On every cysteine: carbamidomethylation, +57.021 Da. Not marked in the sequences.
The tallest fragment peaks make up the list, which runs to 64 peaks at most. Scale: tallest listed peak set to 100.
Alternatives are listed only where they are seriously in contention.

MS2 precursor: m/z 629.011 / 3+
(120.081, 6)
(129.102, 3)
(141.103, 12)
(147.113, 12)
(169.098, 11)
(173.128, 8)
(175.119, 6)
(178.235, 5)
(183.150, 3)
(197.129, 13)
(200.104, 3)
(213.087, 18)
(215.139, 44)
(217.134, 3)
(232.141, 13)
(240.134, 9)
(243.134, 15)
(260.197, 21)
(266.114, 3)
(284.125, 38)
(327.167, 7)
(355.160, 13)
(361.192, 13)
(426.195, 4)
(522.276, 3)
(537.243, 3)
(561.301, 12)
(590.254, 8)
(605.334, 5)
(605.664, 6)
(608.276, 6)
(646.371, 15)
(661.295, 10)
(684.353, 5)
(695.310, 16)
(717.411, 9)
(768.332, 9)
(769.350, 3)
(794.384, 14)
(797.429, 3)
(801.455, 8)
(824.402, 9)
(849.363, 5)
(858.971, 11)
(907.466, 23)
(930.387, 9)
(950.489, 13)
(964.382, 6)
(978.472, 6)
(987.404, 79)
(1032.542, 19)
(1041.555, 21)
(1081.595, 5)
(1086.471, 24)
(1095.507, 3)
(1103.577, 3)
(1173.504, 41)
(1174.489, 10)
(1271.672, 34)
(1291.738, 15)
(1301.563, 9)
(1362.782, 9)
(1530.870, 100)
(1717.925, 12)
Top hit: APDAPAAPLPRPQLDDIK
Confidence: secure
PTMs: none
Monoisotopic mass: 1884.0105 Da
Intensity explained: 35%
Backbone bonds with an ion: 10 of 17
From protein: Steroid hormone receptor ERR1 isoform X1 (LOC113492479, A0A7E5VBS5)
Residues: 216-233
What each peak is:
y1-H2O 129.102
a2 141.103
y1 147.113
b2 169.098
int APA 240.134
y2 260.197
b3-H2O 266.114
b3 284.125
a4 327.167
b4 355.160
y17³⁺ 605.334
y17³⁺ iso1 605.664
y11²⁺ 646.371
y13²⁺ 717.411
y15²⁺ 801.455
y16²⁺ 858.971
y9 1081.595
y11 1291.738
y12 1362.782
y14 1530.870

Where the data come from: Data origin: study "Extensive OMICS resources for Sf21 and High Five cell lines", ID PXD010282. The study's record names Spodoptera frugiperda and Trichoplusia ni. The protease here was trypsin. Processing: isotope clusters collapsed and converted to charge 1; other peaks left as measured.